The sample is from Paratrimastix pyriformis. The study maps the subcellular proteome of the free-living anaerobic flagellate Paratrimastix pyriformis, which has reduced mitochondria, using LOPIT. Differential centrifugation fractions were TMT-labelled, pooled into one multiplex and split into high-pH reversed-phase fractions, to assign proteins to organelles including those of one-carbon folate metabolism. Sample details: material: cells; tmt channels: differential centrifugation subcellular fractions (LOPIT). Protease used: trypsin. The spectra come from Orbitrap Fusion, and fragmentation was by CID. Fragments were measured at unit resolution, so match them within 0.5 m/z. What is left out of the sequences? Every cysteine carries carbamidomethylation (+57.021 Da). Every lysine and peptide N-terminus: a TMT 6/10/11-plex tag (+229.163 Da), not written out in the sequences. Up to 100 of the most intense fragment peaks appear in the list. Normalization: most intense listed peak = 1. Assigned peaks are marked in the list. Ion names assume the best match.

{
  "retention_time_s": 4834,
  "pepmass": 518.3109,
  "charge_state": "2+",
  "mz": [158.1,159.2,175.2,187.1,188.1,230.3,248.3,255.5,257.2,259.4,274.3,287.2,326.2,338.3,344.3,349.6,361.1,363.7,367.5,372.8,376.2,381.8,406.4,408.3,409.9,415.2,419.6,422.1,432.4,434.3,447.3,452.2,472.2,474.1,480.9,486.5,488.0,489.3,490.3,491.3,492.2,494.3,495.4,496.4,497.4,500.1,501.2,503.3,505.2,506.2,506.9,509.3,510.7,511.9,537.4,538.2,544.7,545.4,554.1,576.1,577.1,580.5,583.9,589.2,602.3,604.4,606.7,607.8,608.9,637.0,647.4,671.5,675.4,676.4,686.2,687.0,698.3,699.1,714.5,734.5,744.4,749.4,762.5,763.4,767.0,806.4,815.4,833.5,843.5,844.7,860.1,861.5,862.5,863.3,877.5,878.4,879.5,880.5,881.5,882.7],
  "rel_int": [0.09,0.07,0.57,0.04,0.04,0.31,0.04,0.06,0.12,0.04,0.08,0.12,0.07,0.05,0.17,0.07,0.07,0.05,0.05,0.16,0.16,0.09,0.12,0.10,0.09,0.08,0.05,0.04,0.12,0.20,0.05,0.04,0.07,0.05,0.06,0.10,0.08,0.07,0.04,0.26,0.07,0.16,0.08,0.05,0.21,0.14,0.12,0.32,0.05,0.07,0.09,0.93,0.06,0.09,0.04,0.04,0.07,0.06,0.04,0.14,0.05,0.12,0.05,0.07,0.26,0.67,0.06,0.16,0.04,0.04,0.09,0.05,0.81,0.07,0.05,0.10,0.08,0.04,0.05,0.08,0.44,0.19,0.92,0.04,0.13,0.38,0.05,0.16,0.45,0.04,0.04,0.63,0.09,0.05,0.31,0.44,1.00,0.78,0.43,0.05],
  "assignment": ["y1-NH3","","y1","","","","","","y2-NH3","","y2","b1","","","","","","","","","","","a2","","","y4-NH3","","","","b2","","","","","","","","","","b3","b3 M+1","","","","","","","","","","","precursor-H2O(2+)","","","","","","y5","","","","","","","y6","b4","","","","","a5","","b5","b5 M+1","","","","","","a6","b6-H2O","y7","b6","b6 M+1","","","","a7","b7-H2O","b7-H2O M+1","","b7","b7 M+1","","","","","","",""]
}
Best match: GFGLASVR
ID confidence: high, 99%
Molecular formula: C44[13C]4H79N12[15N]O12 | Theoretical neutral mass: 1034.6076 Da | Error: -0.3 ppm | Share of listed intensity explained: 46% | Backbone bonds with an ion: 7 of 7 | Taxon: Paratrimastix pyriformis | Neutral mass: 1034.607 Da